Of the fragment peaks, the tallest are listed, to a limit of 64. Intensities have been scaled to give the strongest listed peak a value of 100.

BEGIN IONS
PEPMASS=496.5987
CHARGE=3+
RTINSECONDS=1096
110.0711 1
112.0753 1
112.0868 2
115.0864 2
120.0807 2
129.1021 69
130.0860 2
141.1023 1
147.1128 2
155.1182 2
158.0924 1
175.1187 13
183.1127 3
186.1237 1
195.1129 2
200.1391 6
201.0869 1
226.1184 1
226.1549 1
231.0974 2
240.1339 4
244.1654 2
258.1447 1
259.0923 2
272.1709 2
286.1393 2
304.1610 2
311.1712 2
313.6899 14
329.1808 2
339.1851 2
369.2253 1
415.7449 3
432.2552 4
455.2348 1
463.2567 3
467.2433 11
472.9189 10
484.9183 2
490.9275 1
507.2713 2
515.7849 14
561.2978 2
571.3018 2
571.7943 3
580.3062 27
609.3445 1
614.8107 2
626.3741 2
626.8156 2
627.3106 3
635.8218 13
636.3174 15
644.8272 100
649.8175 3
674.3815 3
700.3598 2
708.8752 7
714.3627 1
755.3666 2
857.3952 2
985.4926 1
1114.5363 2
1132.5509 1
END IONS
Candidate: AKEEAERLEKER
Chance of being right: 99%
Bond coverage: 10 of 11; Taxon: Homo sapiens; Order taken from the database: A5-E6
Labelled peaks: 112.0868: immonium R-NH3; 158.0924: y1-NH3+; 175.1187: y1+; 183.1127: b2-NH3+; 200.1391: b2+; 201.0869: int. EA; 231.0974: int. EE-CO; 240.1339: int. KE-H2O; 258.1447: int. KE; 259.0923: int. EE; 304.1610: y2+; 311.1712: b3-H2O+; 329.1808: b3+; 415.7449: y6++; 432.2552: y3+; 472.9189: y11+++; 490.9275: p-NH3+++; 507.2713: y8-NH3++; 515.7849: y8++; 561.2978: y4+; 571.3018: y9-H2O++; 571.7943: y9-NH3++; 580.3062: y9++; 635.8218: y10-H2O++; 636.3174: y10-NH3++; 644.8272: y10++; 674.3815: y5+; 700.3598: y11-NH3++; 708.8752: y11++

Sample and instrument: The origin of the sample is Homo sapiens. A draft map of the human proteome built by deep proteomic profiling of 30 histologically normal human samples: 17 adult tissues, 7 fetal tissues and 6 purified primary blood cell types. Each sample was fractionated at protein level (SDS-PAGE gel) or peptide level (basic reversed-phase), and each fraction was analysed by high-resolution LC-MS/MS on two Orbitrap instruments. Conditions of this sample: clinical group: histologically normal; time: adult; material: frontal cortex; extract: basic reversed-phase peptide fractionation; method: basic reversed-phase fractionation, LTQ Orbitrap Elite; fraction: 02. Digested with trypsin. The fragmentation method was HCD.